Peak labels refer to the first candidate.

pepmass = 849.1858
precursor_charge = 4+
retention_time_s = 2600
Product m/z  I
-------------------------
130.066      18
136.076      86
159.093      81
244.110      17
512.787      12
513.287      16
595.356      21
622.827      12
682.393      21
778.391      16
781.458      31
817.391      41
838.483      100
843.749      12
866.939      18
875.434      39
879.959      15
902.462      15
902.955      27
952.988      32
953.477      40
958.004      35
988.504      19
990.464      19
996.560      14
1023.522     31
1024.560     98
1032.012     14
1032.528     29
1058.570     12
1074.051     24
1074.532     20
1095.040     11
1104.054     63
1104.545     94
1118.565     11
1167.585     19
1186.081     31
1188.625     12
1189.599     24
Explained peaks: 778.391 is y8, 875.434 is y9, 990.464 is y10, 1118.565 is y11, 1189.599 is y12, 866.939 is y17(2+), 902.462 is y18(2+), 952.988 is y19(2+), 988.504 is y20(2+), 1032.012 is y21(2+), 1104.054 is y23(2+), 595.356 is b5, 682.393 is b6, 781.458 is b7, 838.483 is b8, 1024.560 is b9, 512.787 is b9(2+), 622.827 is b11(2+), 953.477 is b18(2+), 1023.522 is y21-17(2+), 1095.040 is y23-18(2+), 244.110 is int GW, 136.076 is imm. Y, 159.093 is imm. W
Best hit: RPELVSVGWYGSSATAMLDAIAKDPESAAAAMK - 99%
Modifications: none
Formula: C148H237N39O48S2
Monoisotopic mass: 3392.6745 Da
Precursor error: +11.7 ppm
Bonds covered: 18 of 32
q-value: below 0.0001
Precursor neutral mass: 3392.714 Da
Order not fixed by the main ion series: R1-V5, M17-L18, D19-I21, E26-K33

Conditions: The sample: material: cells; genotype: wild type; treatment: electron donor: ethanol; dose: 20 mM; medium: sulfate basal medium with cobalt and vitamin B12; time: mid-exponential phase. enzyme=trypsin. The peptide ions were fragmented by HCD; the mass spectrometer was Orbitrap Exploris 480.